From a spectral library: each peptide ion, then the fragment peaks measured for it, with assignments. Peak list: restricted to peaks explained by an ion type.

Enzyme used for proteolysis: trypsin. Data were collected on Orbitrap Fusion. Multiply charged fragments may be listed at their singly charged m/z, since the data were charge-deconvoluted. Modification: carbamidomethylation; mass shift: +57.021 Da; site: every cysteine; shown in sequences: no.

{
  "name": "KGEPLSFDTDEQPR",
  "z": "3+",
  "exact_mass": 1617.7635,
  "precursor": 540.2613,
  "peakList": [[102.055,5,"E immonium"],[120.081,100,"F immonium"],[175.120,19,"y1"],[189.087,3,"int. DT-CO"],[199.070,4,"int. DT-H2O"],[207.113,14,"int. SF-CO"],[217.082,7,"int. DT"],[235.109,3,"int. SF"],[255.146,21,"y2-NH3"],[272.172,25,"y2"],[315.166,16,"b3"],[400.230,14,"y3"],[412.218,8,"b4"],[511.259,10,"y4-H2O"],[525.305,10,"b5"],[529.274,29,"y4"],[594.323,8,"b6-H2O"],[612.331,18,"b6"],[644.297,25,"y5"],[745.340,19,"y6"],[842.357,16,"y7-H2O"],[860.369,15,"y7"],[874.432,7,"b8"]]
}
Confidence: 99%

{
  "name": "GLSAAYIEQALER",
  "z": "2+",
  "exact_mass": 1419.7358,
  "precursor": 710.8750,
  "peakList": [[101.071,5,"Q immonium"],[131.082,6,"int. SA-CO"],[136.076,24,"Y immonium"],[143.118,48,"a2"],[159.077,16,"int. SA"],[171.113,25,"b2"],[175.119,28,"y1"],[201.124,5,"int. LS"],[212.103,10,"int. SAA-H2O"],[230.114,14,"int. SAA"],[240.134,38,"b3-H2O"],[258.145,16,"b3"],[287.136,11,"y2-NH3"],[304.162,7,"y2"],[311.171,15,"b4-H2O"],[329.182,5,"b4"],[372.226,9,"a5"],[382.210,8,"b5-H2O"],[393.178,5,"int. SAAY"],[400.221,11,"b5"],[417.244,8,"y3"],[488.280,9,"y4"],[545.271,9,"b6-H2O"],[563.285,4,"b6"],[599.321,4,"y5-NH3"],[616.340,25,"y5"],[745.384,69,"y6"],[858.469,73,"y7"],[1021.530,100,"y8"],[1092.570,57,"y9"],[1163.594,7,"y10"],[1250.622,17,"y11"]]
}
Confidence: 99%

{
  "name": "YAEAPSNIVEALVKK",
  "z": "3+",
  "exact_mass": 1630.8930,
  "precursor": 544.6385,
  "peakList": [[129.103,15,"y1-H2O"],[130.087,8,"y1-NH3"],[136.076,100,"Y immonium"],[147.113,9,"y1"],[173.093,7,"int. AE-CO"],[201.087,11,"int. AE"],[207.113,42,"a2"],[235.108,19,"b2"],[275.208,6,"y2"],[299.136,15,"int. PSN"],[300.155,6,"int. VEA"],[364.155,10,"b3"],[558.396,7,"y5"],[599.356,12,"y11 2+"],[687.443,14,"y6"],[786.504,26,"y7"]]
}
Confidence: 99%